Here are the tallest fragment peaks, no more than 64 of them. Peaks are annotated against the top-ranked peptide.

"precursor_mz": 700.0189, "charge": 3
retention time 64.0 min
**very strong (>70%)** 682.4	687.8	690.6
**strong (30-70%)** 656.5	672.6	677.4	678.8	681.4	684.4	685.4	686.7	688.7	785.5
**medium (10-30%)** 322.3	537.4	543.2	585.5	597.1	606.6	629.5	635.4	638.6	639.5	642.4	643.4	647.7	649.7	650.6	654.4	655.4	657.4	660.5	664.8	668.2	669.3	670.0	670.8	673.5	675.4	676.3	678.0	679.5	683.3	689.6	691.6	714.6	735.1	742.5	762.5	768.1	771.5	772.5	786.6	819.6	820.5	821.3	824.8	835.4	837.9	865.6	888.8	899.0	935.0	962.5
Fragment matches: 322.3 is y2+; 537.4 is y4+; 684.4 is y5+; 785.5 is y6+; 678.8 is y11++; 714.6 is y12++; 771.5 is y13++; 835.4 is y14++; 742.5 is b7+; 962.5 is b17++; 654.4 is b6-NH3+; 786.6 is y6+ isotope
Leading candidate: EVTVQNAPVM[+15.9949]DITFSQFR
Confidence in the match: confident
Modifications: oxidation on M10
Formula: C92H144N24O30S
Mass error: +7.0 ppm
Explained intensity: 20%
Backbone bonds with an ion: 9 of 17
Precursor neutral mass: 2097.035 Da
Residues the ladder does not order: E1-V4, P8-I12, S15-Q16

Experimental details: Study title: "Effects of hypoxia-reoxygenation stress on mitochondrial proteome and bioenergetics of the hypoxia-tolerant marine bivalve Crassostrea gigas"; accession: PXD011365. Organism of origin: Magallana gigas. Sample details: material: gill mitochondria. enzyme=trypsin. The experiment used CID for fragmentation. Fragments were measured at unit resolution, so match them within 0.5 m/z.